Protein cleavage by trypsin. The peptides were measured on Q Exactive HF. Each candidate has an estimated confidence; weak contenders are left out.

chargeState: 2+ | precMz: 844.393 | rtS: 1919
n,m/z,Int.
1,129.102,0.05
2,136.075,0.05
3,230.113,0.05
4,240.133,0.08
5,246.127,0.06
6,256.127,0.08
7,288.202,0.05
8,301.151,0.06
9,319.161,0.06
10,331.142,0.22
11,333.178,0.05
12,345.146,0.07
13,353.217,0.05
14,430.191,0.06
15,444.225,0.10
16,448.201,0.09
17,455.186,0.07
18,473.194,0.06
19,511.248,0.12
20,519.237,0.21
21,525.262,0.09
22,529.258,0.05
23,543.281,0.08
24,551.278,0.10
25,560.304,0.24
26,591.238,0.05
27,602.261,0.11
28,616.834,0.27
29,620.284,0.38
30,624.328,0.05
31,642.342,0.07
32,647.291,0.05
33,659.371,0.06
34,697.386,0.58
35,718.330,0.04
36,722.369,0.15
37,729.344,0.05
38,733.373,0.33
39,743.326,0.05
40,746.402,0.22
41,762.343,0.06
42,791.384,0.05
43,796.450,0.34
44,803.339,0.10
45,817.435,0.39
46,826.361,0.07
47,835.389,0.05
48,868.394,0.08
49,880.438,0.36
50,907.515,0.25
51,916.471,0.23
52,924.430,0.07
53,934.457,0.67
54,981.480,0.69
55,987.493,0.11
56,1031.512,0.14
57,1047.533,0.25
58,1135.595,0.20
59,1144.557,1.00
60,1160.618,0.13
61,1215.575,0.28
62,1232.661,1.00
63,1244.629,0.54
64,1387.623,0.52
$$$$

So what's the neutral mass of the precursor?
Using (m/z − 1.00728) × 2, the mass is 1686.771 Da.

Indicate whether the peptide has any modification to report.
No, nothing to report.

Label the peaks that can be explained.
319.16 y3 | 448.20 y4 | 519.24 y5 | 620.28 y6 | 733.37 y7 | 880.44 y8 | 981.48 y9 | 1144.56 y10 | 1215.58 y11 | 1387.62 y13 | 301.15 b4 | 473.19 b6 | 129.10 y1-H2O | 430.19 y4-H2O | 455.19 b6-H2O | 835.39 precursor-H2O(2+) | 230.11 internal GAT | 136.08 immonium Y

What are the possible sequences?
1) AGATGDAYTFLTAEDGK: 0.99

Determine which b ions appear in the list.
b4 and b6.